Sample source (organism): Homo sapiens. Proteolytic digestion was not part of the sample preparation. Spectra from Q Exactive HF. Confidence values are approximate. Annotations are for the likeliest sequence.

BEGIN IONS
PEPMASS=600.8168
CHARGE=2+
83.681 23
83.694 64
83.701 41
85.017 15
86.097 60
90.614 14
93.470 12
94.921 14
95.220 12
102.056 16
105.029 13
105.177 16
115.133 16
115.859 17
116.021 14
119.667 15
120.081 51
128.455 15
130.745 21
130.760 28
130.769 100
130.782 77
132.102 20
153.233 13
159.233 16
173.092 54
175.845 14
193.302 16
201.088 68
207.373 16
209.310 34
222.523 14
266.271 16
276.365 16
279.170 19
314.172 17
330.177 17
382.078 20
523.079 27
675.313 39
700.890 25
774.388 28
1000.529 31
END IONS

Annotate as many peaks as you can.
y1 at 132.102; y2 at 279.170; y6 at 675.313; y7 at 774.388; b2 at 201.088; b3 at 314.172; a2 at 173.092; Imm-L/I at 86.097; Imm-E at 102.056; Imm-F at 120.081

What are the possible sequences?
AELLVHSGDFL
Confidence: 99%